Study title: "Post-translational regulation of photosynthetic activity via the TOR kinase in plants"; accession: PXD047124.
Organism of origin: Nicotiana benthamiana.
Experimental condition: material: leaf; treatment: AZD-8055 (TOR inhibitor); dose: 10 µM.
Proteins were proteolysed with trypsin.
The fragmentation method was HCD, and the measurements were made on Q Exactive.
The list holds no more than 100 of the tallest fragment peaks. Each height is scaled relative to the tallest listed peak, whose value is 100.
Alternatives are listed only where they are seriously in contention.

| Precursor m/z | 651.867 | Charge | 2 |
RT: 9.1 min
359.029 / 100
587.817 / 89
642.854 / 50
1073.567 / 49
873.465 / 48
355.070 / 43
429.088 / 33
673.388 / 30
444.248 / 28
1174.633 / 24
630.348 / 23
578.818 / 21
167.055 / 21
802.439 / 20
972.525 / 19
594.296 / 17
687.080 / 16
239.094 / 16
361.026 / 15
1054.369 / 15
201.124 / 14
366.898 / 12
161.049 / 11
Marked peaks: 444.25 = y4, 673.39 = y6 +KT, 802.44 = y7 +E, 873.47 = y8 +A, 972.53 = y9 +V, 1073.57 = y10 +T, 1174.63 = y11 +T, 587.82 = y11++, 630.35 = b6, 578.82 = b11++, 642.85 = precursor-H2O++, 201.12 = internal TV
First choice: KTTVAEKTPAEK (99%)
PTMs: none
Elemental formula: C56H99N15O20
Calculated monoisotopic mass: 1301.7191 Da
Intensity explained: 58%
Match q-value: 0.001
From protein: Histone H2B (LOC107831907, A0A1S4DP59)
Protein positions: 19-30
Observed mass: 1301.719 Da